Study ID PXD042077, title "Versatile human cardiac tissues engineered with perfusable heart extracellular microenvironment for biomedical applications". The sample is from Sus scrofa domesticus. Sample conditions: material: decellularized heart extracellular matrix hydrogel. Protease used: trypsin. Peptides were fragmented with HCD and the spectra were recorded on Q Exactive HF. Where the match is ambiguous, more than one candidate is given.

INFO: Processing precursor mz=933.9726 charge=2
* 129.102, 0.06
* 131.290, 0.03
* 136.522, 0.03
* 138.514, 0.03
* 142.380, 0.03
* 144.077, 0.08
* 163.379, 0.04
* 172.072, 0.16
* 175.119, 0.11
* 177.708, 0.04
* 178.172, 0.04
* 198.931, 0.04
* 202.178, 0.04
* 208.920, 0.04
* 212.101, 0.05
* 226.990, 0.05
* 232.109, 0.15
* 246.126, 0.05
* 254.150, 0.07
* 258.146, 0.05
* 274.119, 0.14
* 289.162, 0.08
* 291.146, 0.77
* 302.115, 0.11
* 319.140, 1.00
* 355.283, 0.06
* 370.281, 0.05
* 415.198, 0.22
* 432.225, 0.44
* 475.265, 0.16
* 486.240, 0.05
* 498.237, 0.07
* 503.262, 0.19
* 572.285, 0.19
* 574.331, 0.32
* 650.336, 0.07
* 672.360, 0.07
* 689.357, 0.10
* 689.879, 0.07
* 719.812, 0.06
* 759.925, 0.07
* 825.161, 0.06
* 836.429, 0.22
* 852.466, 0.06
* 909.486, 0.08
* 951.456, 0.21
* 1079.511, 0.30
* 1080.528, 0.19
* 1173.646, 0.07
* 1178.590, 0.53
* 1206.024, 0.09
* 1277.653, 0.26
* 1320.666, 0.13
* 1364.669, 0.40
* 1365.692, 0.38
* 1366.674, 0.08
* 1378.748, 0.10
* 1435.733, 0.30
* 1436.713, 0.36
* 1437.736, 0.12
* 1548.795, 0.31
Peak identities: y1 at 175.119, y2 at 289.162, y4 at 475.265, y5 at 574.331, y7 at 836.429, y8 at 951.456, y9 at 1079.511, y11 at 1277.653, y12 at 1364.669, y13 at 1435.733, y14 at 1548.795, b1 at 172.072, b2 at 319.140, b3 at 432.225, b4 at 503.262, b6 at 689.357, b10 at 1178.590, b2-NH3 at 302.115, b3-NH3 at 415.198, b4-NH3 at 486.240, b5-H2O at 572.285, a1 at 144.077, a2 at 291.146, internal ASV at 258.146
ID: [+57.0215]-NFLASVVQDFDVSVNR - leaning